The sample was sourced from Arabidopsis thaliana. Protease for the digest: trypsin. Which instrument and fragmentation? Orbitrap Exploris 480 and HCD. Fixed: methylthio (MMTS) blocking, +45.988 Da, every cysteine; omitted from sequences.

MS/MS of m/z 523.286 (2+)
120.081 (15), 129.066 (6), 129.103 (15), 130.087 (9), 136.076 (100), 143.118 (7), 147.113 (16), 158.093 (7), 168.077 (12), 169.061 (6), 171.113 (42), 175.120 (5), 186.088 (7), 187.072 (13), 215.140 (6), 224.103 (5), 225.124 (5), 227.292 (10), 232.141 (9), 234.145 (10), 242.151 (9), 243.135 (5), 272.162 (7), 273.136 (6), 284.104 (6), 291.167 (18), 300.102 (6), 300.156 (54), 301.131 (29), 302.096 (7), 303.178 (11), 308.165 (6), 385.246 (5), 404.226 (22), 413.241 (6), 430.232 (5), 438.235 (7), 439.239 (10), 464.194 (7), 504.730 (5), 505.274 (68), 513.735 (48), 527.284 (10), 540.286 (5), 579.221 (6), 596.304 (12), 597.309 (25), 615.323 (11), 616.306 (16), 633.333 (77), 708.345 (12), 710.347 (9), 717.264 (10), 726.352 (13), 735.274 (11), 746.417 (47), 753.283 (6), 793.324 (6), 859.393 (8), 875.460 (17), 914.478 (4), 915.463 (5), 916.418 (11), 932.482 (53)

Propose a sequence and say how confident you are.
1. LGELQTTAGR (high, 99%)

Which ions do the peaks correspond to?
internal-AG = 129.066, a2 = 143.118, y1-NH3 = 158.093, internal-GE-H2O = 169.061, b2 = 171.113, y1 = 175.120, internal-GE = 187.072, internal-EL-CO = 215.140, internal-EL-H2O = 225.124, y2 = 232.141, internal-LQ = 242.151, internal-EL = 243.135, a3 = 272.162, b3 = 300.156, y3 = 303.178, y6-H2O²⁺ = 308.165, a4 = 385.246, y4 = 404.226, b4 = 413.241, y8²⁺ = 438.235, y5 = 505.274, y6-H2O = 615.323, y6-NH3 = 616.306, y6 = 633.333, y7 = 746.417, y8 = 875.460, y9-H2O = 914.478, y9-NH3 = 915.463, y9 = 932.482

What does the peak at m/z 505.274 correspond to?
The annotation at m/z 505.274 is y5, which stands for the last 5 residues (TTAGR), charge 1+.

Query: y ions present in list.
y1, y2, y3, y4, y5, y6, y7, y8 and y9.

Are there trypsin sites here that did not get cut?
None.

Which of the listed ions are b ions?
b2, b3 and b4.